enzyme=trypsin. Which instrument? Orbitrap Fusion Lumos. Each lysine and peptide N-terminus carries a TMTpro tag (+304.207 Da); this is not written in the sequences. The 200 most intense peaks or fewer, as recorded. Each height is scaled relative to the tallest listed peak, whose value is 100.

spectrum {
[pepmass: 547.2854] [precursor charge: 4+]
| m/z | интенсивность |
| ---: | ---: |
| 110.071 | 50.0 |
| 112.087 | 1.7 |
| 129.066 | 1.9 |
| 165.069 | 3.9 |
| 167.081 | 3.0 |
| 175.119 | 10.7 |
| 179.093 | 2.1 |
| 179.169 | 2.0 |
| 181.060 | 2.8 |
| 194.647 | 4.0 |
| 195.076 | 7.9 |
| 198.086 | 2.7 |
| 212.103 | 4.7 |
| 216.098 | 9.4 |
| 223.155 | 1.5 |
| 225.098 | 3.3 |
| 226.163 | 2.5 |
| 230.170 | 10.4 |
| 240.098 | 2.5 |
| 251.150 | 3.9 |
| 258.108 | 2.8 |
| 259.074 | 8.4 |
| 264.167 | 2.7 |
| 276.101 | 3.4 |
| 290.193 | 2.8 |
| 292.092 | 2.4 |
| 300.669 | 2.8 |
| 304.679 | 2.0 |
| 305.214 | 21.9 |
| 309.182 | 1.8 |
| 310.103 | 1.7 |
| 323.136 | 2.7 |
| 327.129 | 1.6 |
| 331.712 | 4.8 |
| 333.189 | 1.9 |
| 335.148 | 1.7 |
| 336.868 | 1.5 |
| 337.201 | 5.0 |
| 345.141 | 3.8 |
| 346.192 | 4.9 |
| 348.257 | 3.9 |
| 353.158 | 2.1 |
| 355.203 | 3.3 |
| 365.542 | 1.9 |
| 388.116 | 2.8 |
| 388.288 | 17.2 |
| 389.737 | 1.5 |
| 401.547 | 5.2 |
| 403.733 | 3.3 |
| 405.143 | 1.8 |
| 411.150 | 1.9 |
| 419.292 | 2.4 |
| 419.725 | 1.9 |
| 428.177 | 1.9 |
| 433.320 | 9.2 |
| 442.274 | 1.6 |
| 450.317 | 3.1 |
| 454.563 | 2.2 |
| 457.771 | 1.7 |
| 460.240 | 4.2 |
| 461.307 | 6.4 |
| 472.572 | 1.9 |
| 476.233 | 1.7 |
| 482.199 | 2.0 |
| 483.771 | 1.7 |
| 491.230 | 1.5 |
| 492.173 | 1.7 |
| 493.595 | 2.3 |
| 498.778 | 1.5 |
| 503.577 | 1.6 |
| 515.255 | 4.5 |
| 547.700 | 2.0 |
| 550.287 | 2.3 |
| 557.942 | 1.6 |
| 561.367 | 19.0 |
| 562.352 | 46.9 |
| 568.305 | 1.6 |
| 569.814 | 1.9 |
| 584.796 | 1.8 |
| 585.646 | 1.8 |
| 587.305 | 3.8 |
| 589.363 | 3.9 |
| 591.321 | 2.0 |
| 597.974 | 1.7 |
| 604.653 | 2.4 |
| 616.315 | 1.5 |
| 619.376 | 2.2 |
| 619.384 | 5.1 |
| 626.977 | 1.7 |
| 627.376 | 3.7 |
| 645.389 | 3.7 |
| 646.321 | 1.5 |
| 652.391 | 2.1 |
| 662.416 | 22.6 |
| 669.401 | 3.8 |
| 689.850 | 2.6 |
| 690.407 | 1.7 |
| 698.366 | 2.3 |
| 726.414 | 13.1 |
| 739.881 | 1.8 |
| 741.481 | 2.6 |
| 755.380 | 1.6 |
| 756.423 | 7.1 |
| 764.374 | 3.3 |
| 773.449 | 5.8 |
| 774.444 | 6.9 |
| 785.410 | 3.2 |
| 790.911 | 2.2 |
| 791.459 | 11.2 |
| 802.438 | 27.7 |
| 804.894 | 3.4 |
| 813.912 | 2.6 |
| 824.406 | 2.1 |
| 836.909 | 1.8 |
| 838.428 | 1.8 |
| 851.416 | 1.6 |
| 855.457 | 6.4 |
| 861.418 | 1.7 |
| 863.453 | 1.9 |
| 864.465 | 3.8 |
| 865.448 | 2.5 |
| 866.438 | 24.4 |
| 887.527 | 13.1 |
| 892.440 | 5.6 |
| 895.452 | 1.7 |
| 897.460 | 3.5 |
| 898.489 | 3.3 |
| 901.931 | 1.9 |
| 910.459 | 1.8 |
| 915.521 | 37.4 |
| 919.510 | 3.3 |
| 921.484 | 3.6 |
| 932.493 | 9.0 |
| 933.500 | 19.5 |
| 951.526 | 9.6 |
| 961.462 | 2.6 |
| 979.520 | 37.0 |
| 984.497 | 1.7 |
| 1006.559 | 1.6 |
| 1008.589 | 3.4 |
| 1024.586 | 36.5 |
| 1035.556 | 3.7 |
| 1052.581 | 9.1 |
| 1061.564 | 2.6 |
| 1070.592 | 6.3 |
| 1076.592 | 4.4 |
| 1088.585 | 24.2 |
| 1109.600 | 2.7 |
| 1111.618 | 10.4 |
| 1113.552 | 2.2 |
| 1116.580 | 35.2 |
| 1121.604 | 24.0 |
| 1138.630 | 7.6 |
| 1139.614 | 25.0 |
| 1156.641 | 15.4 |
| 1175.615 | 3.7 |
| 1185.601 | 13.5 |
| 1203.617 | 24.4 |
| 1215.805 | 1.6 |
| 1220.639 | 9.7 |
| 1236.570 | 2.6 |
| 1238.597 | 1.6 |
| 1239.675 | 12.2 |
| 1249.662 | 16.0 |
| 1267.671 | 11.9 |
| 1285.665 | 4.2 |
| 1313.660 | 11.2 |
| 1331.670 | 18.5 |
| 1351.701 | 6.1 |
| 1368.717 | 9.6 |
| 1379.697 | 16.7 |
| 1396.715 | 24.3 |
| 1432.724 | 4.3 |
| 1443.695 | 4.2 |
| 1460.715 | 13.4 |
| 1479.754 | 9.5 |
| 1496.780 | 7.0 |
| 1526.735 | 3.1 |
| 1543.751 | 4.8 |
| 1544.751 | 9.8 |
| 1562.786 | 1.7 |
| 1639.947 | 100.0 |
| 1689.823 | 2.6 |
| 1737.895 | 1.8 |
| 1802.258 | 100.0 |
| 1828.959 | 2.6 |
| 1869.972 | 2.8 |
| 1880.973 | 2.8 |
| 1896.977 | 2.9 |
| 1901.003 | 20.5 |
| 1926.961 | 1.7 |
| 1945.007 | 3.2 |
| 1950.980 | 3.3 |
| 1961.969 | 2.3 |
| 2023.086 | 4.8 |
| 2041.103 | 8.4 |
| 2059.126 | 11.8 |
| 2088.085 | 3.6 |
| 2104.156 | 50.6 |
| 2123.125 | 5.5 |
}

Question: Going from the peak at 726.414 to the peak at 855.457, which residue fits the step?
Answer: Here the gap is 129.043, a match for glutamate (E) with its residue mass of 129.043.

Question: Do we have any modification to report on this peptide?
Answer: Yes. On the peptide: oxidation on M2 and oxidation on M10.

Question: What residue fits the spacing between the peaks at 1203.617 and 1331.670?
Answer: The spacing comes out at 128.053. That corresponds to glutamine (Q), residue mass 128.059.

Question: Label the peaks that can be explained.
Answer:
y1(2+) +K 226.163
y2(2+) +Q 290.193
y3 +M[Oxidation] 726.414
y4 +E 855.457
b2(2+) +RM[Oxidation] 304.679
b4 +EE 866.438
b5 +L 979.520
b6 +H 1116.580
b7 +S 1203.617
b8 +Q 1331.670
b9 +E 1460.715
y2-18 561.367
y2-17 562.352
y3-64 662.416
y4-64 791.459
y4-17 838.428
b2-17 591.321
b4-64 802.438
b5-64 915.521
b6-64 1052.581
b7-64 1139.614
b7-18 1185.601
b8-64 1267.671
b8-18 1313.660
b9-64 1396.715
b9-17 1443.695
b10-64 1543.751
a1 433.320
a5 951.526
a6 1088.585
a7 1175.615
a9 1432.724
internal SQE-18 327.129
internal HSQ-18 335.148
internal SQE 345.141
internal HSQ 353.158
internal QEM[Oxidation] 405.143
internal HSQE 482.199
internal SQEM[Oxidation] 492.173
H immonium 110.071
R-17 immonium 112.087
intact tag 305.214

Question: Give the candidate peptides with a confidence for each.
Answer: RM[Oxidation]EELHSQEM[Oxidation]QK 99%

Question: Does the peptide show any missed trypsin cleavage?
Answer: missed=1; after R1.

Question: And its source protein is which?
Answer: Splicing factor, proline- and glutamine-rich (Sfpq, Q8VIJ6), residues 540 to 551.